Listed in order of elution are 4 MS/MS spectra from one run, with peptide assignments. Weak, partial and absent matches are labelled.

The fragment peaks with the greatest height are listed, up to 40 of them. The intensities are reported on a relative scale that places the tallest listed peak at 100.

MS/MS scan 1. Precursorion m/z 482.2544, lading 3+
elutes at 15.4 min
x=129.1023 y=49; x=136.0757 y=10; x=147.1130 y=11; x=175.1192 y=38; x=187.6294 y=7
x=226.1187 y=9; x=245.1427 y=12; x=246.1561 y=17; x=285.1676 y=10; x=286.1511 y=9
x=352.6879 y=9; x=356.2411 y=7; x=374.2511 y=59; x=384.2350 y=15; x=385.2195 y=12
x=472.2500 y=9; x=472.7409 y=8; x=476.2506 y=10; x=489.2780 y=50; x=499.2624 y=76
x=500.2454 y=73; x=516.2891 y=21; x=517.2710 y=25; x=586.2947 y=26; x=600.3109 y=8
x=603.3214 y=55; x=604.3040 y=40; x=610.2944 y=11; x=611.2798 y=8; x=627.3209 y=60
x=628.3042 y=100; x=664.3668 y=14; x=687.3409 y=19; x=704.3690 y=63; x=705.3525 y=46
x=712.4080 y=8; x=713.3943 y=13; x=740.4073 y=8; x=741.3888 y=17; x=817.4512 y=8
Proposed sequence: RQ[Deamidated]VDQLTNDKAR (prob. 0.55); alternatively RQVDQ[Deamidated]LTNDKAR (prob. 0.45)
These differ only in where the modification sits.
Assigned peaks under the best match:
175.1192,y1
246.1561,y2
374.2511,y3
187.6294,y3 2+
489.2780,y4
245.1427,y4 2+
603.3214,y5
704.3690,y6
352.6879,y6 2+
817.4512,y7
286.1511,b2
385.2195,b3
500.2454,b4
628.3042,b5
741.3888,b6
356.2411,y3-H2O
472.2500,y4-NH3
586.2947,y5-NH3
687.3409,y6-NH3
610.2944,b5-H2O
611.2798,b5-NH3
600.3109,a5
713.3943,a6
476.2506,p-H2O 3+

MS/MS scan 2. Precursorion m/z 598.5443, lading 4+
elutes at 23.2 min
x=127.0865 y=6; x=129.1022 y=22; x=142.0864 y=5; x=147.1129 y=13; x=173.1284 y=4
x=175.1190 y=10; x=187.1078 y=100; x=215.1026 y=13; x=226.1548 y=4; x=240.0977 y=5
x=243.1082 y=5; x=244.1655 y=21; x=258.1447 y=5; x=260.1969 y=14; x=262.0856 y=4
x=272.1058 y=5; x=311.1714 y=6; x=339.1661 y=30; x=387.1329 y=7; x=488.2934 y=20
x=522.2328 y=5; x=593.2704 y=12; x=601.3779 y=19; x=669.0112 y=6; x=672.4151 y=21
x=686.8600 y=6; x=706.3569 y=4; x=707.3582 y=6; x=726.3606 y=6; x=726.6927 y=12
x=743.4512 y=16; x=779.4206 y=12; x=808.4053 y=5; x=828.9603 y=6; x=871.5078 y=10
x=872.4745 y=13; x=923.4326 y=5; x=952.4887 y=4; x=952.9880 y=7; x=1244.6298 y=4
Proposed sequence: DVGDTC[Carbamidomethyl]SVGKKDEEQAALGQKR (prob. 0.99)
Assigned peaks:
175.1190,y1
488.2934,y4
601.3779,y5
672.4151,y6
743.4512,y7
871.5078,y8
1244.6298,y11
686.8600,y12 2+
779.4206,y14 2+
828.9603,y15 2+
872.4745,y16 2+
952.4887,y17 2+
669.0112,y18 3+
707.3582,y19 3+
726.3606,y20 3+
215.1026,b2
187.1078,a2
262.0856,internal TC[Carbamidomethyl]
726.6927,y20 3+ iso1
952.9880,y17 2+ iso1

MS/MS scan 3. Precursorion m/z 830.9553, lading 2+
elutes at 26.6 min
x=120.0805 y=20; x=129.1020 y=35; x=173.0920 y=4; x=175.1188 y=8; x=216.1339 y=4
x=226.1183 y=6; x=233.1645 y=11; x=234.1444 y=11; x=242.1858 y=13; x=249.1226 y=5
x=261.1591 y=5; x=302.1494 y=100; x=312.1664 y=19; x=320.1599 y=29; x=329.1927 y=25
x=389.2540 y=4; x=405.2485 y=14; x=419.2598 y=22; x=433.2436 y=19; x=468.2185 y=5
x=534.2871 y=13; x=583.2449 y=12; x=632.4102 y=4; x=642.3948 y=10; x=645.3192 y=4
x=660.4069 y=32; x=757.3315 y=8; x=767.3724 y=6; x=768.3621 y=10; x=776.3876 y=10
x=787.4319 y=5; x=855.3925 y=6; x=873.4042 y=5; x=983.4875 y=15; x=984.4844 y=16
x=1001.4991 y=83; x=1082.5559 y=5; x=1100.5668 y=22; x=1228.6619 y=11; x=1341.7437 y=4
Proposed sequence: ATFIKVPQNQN[Deamidated]GKSK (prob. 0.99)
Assigned peaks:
234.1444,y2
419.2598,y4
534.2871,y5
776.3876,y7
1001.4991,y9
1100.5668,y10
1228.6619,y11
1341.7437,y12
173.0920,b2
320.1599,b3
433.2436,b4
660.4069,b6
129.1020,y1-H2O
216.1339,y2-H2O
645.3192,y6-NH3
983.4875,y9-H2O
1082.5559,y10-H2O
302.1494,b3-H2O
642.3948,b6-H2O
405.2485,a4
632.4102,a6
226.1183,internal PQ
233.1645,internal FI-CO
242.1858,internal IK
249.1226,internal TF
261.1591,internal FI
389.2540,internal FIK
468.2185,internal PQNQ
583.2449,internal PQNQN[Deamidated]
120.0805,imm F
984.4844,y9-H2O iso1

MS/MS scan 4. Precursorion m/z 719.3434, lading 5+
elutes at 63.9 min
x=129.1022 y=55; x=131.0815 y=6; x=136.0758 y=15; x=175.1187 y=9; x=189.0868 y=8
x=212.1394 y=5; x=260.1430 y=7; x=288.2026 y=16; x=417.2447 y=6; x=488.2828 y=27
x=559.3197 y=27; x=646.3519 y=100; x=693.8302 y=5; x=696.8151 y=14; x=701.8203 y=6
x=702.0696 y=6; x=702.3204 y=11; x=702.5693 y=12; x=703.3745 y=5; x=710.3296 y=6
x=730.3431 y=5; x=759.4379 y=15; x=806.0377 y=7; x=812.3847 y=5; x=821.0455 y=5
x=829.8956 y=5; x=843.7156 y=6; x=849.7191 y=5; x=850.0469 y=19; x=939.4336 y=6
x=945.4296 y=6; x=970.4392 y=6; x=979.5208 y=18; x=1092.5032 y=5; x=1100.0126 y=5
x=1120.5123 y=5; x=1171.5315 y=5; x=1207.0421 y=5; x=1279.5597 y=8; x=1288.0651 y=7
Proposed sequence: MKDTDSEEEIREAFRVFDKDGN[Deamidated]GYISAAELR (prob. 0.90)
Assigned peaks:
175.1187,y1
288.2026,y2
417.2447,y3
488.2828,y4
559.3197,y5
646.3519,y6
759.4379,y7
979.5208,y9
260.1430,b2
1100.0126,b18 2+
945.4296,b24 3+
136.0758,imm Y

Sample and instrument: The sample material stems from Homo sapiens. The sample: clinical group: histologically normal; time: fetal; material: ovary; extract: basic reversed-phase peptide fractionation; method: basic reversed-phase fractionation, LTQ Orbitrap Elite; fraction: 09. Cleavage enzyme: trypsin. Fragmentation was carried out by HCD.